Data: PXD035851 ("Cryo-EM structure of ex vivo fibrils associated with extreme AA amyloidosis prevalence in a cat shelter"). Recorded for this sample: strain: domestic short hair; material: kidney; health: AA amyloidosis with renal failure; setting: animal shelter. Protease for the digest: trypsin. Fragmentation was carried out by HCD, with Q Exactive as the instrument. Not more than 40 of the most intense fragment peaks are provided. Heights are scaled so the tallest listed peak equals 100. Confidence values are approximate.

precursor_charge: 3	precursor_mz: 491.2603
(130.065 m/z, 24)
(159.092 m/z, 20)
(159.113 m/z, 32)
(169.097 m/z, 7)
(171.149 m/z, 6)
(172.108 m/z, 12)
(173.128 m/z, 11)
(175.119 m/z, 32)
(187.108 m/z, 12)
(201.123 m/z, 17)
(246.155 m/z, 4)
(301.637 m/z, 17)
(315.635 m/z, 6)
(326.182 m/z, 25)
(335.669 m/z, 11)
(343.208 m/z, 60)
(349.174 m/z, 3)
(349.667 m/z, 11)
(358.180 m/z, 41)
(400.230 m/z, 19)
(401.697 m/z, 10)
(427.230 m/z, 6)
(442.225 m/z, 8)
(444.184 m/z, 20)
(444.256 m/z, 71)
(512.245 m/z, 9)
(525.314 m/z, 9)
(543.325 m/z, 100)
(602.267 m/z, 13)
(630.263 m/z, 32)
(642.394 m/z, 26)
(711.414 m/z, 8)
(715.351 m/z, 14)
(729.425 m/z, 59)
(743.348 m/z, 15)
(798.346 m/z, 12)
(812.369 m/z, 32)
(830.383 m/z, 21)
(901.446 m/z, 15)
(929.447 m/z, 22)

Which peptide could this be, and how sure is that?
GDRDWISVVTPAR [almost certain]

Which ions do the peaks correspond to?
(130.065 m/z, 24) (unassigned)
(159.092 m/z, 20) (Imm-W)
(159.113 m/z, 32) (int(SV-CO))
(169.097 m/z, 7) (int(PA))
(171.149 m/z, 6) (unassigned)
(172.108 m/z, 12) (y3++)
(173.128 m/z, 11) (int(IS-CO))
(175.119 m/z, 32) (y1)
(187.108 m/z, 12) (int(SV))
(201.123 m/z, 17) (int(IS))
(246.155 m/z, 4) (y2)
(301.637 m/z, 17) (unassigned)
(315.635 m/z, 6) (b5++)
(326.182 m/z, 25) (y3-NH3)
(335.669 m/z, 11) (unassigned)
(343.208 m/z, 60) (y3)
(349.174 m/z, 3) (unassigned)
(349.667 m/z, 11) (unassigned)
(358.180 m/z, 41) (unassigned)
(400.230 m/z, 19) (unassigned)
(401.697 m/z, 10) (unassigned)
(427.230 m/z, 6) (y4-NH3)
(442.225 m/z, 8) (unassigned)
(444.184 m/z, 20) (b4)
(444.256 m/z, 71) (y4)
(512.245 m/z, 9) (unassigned)
(525.314 m/z, 9) (y5-H2O)
(543.325 m/z, 100) (y5)
(602.267 m/z, 13) (a5)
(630.263 m/z, 32) (b5)
(642.394 m/z, 26) (y6)
(711.414 m/z, 8) (y7-H2O)
(715.351 m/z, 14) (a6)
(729.425 m/z, 59) (y7)
(743.348 m/z, 15) (b6)
(798.346 m/z, 12) (unassigned)
(812.369 m/z, 32) (b7-H2O)
(830.383 m/z, 21) (b7)
(901.446 m/z, 15) (a8)
(929.447 m/z, 22) (b8)

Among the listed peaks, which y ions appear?
y1, y2, y3, y4, y5, y6 and y7.

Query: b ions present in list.
b4, b5, b6, b7 and b8.